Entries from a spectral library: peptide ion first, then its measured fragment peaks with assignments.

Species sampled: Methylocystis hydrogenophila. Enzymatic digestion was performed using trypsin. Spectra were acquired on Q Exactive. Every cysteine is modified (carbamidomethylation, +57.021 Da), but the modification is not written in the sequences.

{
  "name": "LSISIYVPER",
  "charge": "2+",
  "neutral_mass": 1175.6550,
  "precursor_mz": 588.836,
  "ms2": {"86.097": [999, "Imm-L/I"], "863.462": [542, "y(7)"], "663.346": [533, "y(5)"], "201.123": [271, "b(2)"], "173.129": [227, "a(2)"], "776.430": [204, "y(6)"], "401.211": [182, "y(3)"], "136.076": [156, "Imm-Y"], "383.230": [147, "b(4)-H2O"], "500.283": [138, "y(4)"], "175.119": [125, "y(1)"], "296.197": [122, "b(3)-H2O"], "976.546": [119, "y(8)"], "120.081": 118, "159.092": 117, "1063.577": [88, "y(9)"], "384.189": [68, "y(3)-NH3"], "189.087": 66, "217.137": 64, "270.146": [52, "int SIS-H2O"], "773.478": 52, "183.113": [51, "b(2)-H2O"], "365.220": 48, "129.102": 45, "217.082": 45, "977.567": 43, "110.072": 42, "600.339": 41, "169.134": 40, "245.132": 40, "147.113": 39, "159.077": 38, "185.165": 37, "734.411": 37, "959.548": 37, "314.206": [35, "b(3)"], "288.158": [32, "int SIS"], "199.181": 31, "346.177": [31, "int SIY-H2O"], "130.065": 30, "293.113": 30, "559.350": 30, "207.113": 30, "187.072": 29, "672.432": 28, "84.082": 27, "374.176": 26, "326.134": 26, "364.188": [26, "int SIY"], "155.118": 24, "143.118": 24, "845.455": [23, "y(7)-H2O"], "277.156": [23, "int IY"], "215.140": 22, "84.045": [22, "Imm-E-H2O"], "402.220": 21, "460.274": 21, "102.056": [21, "Imm-E"], "187.145": 20, "171.113": 20, "130.087": 20, "246.182": 20, "516.259": 19, "718.361": 19}
}
Confidence: near certain, 99%

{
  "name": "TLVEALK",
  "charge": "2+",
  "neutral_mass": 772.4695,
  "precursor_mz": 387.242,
  "ms2": {"187.144": [999, "a(2)"], "559.345": [453, "y(5)"], "86.097": [233, "Imm-L/I"], "215.139": [214, "b(2)"], "300.155": [164, "int VEA"], "74.061": [149, "a(1)"], "147.113": [117, "y(1)"], "331.235": [105, "y(3)"], "72.082": [103, "Imm-V"], "460.277": [97, "y(4)"], "101.071": 86, "260.197": [81, "y(2)"], "129.102": [75, "y(1)-H2O"], "143.118": 66, "229.118": [65, "int VE"], "84.045": [64, "Imm-E-H2O"], "84.081": [56, "Imm-K-NH3"], "175.119": 50, "672.430": [44, "y(6)"], "197.129": [41, "b(2)-H2O"], "70.066": 41, "130.086": [40, "y(1)-NH3"], "159.092": 37, "185.165": [33, "int LV-CO"], "385.245": 31, "442.268": [31, "y(4)-H2O"], "413.239": [31, "int LVEA"], "120.081": 30, "169.134": 29, "170.060": 27, "110.072": 25, "201.123": [22, "int VE-CO"], "157.134": [21, "int AL-CO"], "56.050": 20, "201.087": [19, "int EA"], "264.169": 19, "213.160": [18, "int LV"], "527.328": 17, "100.076": 17, "378.703": 16, "185.129": [16, "int AL"], "142.123": 15, "102.055": [14, "Imm-E"], "219.150": 14, "127.050": 13, "156.077": 13, "314.172": [13, "int EAL"], "242.186": [12, "y(2)-H2O"], "336.718": [12, "y(6)++"], "171.113": 11, "602.369": 11, "286.672": 11, "280.176": [11, "y(5)++"]}
}
Confidence: near certain, 99%

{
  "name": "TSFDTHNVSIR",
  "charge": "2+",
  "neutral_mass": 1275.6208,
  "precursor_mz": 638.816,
  "ms2": {"120.081": [999, "Imm-F"], "617.368": 814, "725.405": [812, "y(6)"], "544.778": [791, "y(9)++"], "941.479": [681, "y(8)"], "588.348": [601, "y(5)"], "826.455": [590, "y(7)"], "175.119": [576, "y(1)"], "189.087": [523, "b(2)"], "161.092": [488, "a(2)"], "413.730": [486, "y(7)++"], "375.235": [437, "y(3)"], "147.113": 425, "110.072": [411, "Imm-H"], "629.810": [408, "p-H2O++"], "363.206": [404, "y(6)++"], "129.102": 393, "310.176": 392, "1088.549": [358, "y(9)"], "471.247": [352, "y(8)++"], "136.076": 336, "474.304": [279, "y(4)"], "606.791": 230, "130.086": 227, "588.794": 217, "588.282": 205, "392.111": 205, "229.118": 190, "848.414": 187, "589.363": 182, "660.213": 171, "520.312": 161, "451.184": [158, "b(4)"], "263.103": [158, "int FD"], "621.307": 155, "318.144": [154, "b(3)-H2O"], "201.123": [151, "int SI"], "536.271": 143, "632.219": 141, "579.289": [141, "y(10)-H2O++"], "967.404": 139, "919.451": 138, "239.114": [129, "int TH"], "116.071": 128, "143.081": 118, "350.135": [111, "int SFD"], "277.086": 109, "903.406": [105, "b(8) 13C"], "207.113": 101, "902.405": [101, "b(8)"], "535.770": [99, "y(9)-H2O++"], "1050.485": 96, "240.098": 96, "754.431": 96, "596.216": 94, "104.053": 93, "766.314": 93, "1000.482": 91, "329.146": 87, "288.203": [86, "y(2)"], "803.328": [85, "b(7)"], "568.217": 83, "102.055": 81, "524.292": 81}
}
Confidence: near certain, 99%

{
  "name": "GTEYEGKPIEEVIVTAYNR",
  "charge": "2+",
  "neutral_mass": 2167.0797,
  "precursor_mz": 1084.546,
  "ms2": {"1403.754": [999, "y(12)"], "624.309": [107, "y(5)"], "1588.871": [88, "y(14)"], "580.224": [85, "b(5)"], "723.378": [83, "y(6)"], "270.108": [82, "b(3)-H2O"], "288.119": [81, "b(3)"], "186.124": [81, "int GK"], "1193.616": [80, "y(10)"], "765.340": [74, "b(7)"], "836.462": [70, "y(7)"], "562.214": [68, "b(5)-H2O"], "1064.573": [62, "y(9)"], "315.166": [61, "int EGK"], "293.113": [59, "int EY"], "451.182": [57, "b(4)"], "935.530": [56, "y(8)"], "794.937": [54, "y(14)++"], "619.236": [49, "b(6)-H2O"], "1075.542": [47, "p-H2O++"], "940.989": [47, "y(16)++"], "297.156": [45, "int EGK-H2O"], "637.245": [45, "b(6)"], "478.230": [38, "int YEGK"], "523.264": [37, "y(4)"], "552.230": [36, "a(5)"], "423.189": [34, "a(4)"], "766.447": 34, "1717.905": [34, "y(15)"], "766.929": 32, "1544.782": [31, "b(14)"], "747.330": [28, "b(7)-H2O"], "350.134": [27, "int YEG"], "1306.697": [26, "y(11)"], "702.381": [24, "y(12)++"], "1531.847": [23, "y(13)"], "1386.730": [23, "y(12)-NH3"], "1445.722": [23, "b(13)"], "1332.630": [23, "b(12)"], "175.119": [22, "y(1)"], "452.232": 22, "975.475": [19, "b(9)"], "422.155": [19, "int EYE"], "159.076": [19, "b(2)"], "535.205": 19, "544.204": 18, "433.171": [18, "b(4)-H2O"], "1104.524": [17, "b(10)"], "1233.567": [17, "b(11)"], "417.161": 17, "265.118": [16, "int EY-CO"], "275.102": [16, "int EY-H2O"], "399.150": 15, "568.297": [15, "int PIEEV"], "289.163": [15, "y(2)"], "859.457": [15, "y(15)++"], "404.146": [15, "int EYE-H2O"], "1005.510": [15, "y(17)++"], "609.251": [14, "a(6)"], "406.160": 14, "1385.752": [14, "y(12)-H2O"], "601.225": 13, "862.391": [13, "b(8)"], "381.139": 13}
}
Confidence: near certain, 99%